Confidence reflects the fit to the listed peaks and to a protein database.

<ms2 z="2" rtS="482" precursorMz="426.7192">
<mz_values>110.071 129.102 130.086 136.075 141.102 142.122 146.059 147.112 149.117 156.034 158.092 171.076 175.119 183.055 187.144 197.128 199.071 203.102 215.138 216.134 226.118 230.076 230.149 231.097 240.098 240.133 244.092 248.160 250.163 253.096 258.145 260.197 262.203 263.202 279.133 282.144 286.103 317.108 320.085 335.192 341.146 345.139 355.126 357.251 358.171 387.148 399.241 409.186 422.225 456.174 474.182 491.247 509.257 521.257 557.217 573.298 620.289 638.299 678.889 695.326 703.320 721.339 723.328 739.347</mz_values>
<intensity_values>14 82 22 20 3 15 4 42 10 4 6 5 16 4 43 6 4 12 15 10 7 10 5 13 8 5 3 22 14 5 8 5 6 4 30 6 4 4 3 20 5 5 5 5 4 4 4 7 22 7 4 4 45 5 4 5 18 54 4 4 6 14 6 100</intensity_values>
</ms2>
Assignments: 739.347 is y7, 129.102 is y1-H2O, 638.299 is y6, 509.257 is y5, 187.144 is a2, 147.112 is y1, 248.160 is y2, 130.086 is y1-NH3, 422.225 is y4, 335.192 is y3, 620.289 is y6-H2O, 215.138 is b2, 721.339 is y7-H2O, 231.097 is internal-TE, 203.102 is y4-NH3^2, 197.128 is b2-H2O, 230.149 is y2-H2O, 491.247 is y5-H2O
First choice: ITESSSTK
Match probability: 99%
Alternative assignments: none
Mods: none
Formula: C34H61N9O16
Calculated mass: 851.4236 Da
Precursor error: +0.3 ppm
Share of listed intensity explained: 63%
Backbone bonds with an ion: 7 of 7
Protein match: Cohesin subunit SA-2 (STAG2, Q8N3U4)
Location: 748-755
Organism: Homo sapiens
Precursor neutral mass: 851.424 Da
Residues the ladder does not order: none

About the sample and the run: The sample was obtained from Homo sapiens. Sample details: strain: HEK293T; material: cells; genotype: control vector; treatment: control (empty vector); extract: anti-Flag immunoprecipitation. Proteins were cut into peptides with trypsin. The instrument in this experiment was Orbitrap Fusion Lumos; ions were fragmented by HCD.